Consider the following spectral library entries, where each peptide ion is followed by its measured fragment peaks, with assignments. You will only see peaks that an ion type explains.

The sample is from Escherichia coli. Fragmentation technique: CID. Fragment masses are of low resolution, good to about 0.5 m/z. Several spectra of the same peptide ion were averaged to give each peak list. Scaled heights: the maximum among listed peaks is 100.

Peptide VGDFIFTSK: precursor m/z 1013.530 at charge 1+
mz 335.20 intens 18 "y3",
mz 419.10 intens 9 "b4",
mz 464.20 intens 28 "y4-18",
mz 465.30 intens 6 "y4-18 13C",
mz 482.30 intens 76 "y4",
mz 483.30 intens 16 "y4 13C",
mz 514.20 intens 10 "b5-18",
mz 532.20 intens 16 "b5",
mz 595.40 intens 18 "y5",
mz 596.40 intens 8 "y5 13C",
mz 651.30 intens 8 "a6",
mz 679.40 intens 13 "b6",
mz 742.40 intens 100 "y6",
mz 743.50 intens 34 "y6 13C",
mz 762.30 intens 31 "b7-18",
mz 763.30 intens 12 "b7-18 13C",
mz 780.30 intens 9 "b7",
mz 849.40 intens 23 "b8-18",
mz 850.40 intens 9 "b8-18 13C",
mz 857.40 intens 14 "y7",
mz 858.50 intens 6 "y7 13C",
mz 995.50 intens 91 "p-18"
Certainty: firm, 99%

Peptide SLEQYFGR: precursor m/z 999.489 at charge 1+
mz 542.30 intens 9 "y4",
mz 603.20 intens 12 "b5-18",
mz 604.20 intens 6 "b5-18 13C",
mz 621.20 intens 10 "b5",
mz 622.20 intens 2 "b5 13C",
mz 652.20 intens 41 "y5-18",
mz 653.30 intens 48 "y5-17",
mz 654.30 intens 8 "y5-17 13C",
mz 670.20 intens 100 "y5",
mz 671.30 intens 14 "y5 13C",
mz 981.30 intens 40 "p-18",
mz 982.40 intens 60 "p-17"
Certainty: firm, 99%

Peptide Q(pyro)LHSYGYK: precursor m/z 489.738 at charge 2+
mz 147.20 intens 5 "y1",
mz 225.10 intens 3 "b2",
mz 310.20 intens 4 "y2",
mz 334.30 intens 16 "a3",
mz 344.20 intens 3 "b3-18",
mz 362.20 intens 38 "b3",
mz 363.30 intens 5 "b3 13C",
mz 367.30 intens 19 "y3",
mz 368.90 intens 25 "y6-18^2",
mz 377.80 intens 56 "y6^2",
mz 431.30 intens 7 "b4-18",
mz 449.20 intens 20 "b4",
mz 450.30 intens 4 "b4 13C",
mz 530.20 intens 31 "y4",
mz 531.30 intens 9 "y4 13C",
mz 594.20 intens 12 "b5-18",
mz 599.30 intens 4 "y5-18",
mz 612.30 intens 7 "b5",
mz 617.30 intens 100 "y5",
mz 618.30 intens 27 "y5 13C",
mz 669.30 intens 24 "b6",
mz 670.40 intens 8 "b6 13C",
mz 736.30 intens 3 "y6-18",
mz 754.40 intens 6 "y6",
mz 804.30 intens 13 "a7",
mz 814.40 intens 7 "b7-18",
mz 832.30 intens 18 "b7",
mz 833.30 intens 7 "b7 13C"
Certainty: firm, 99%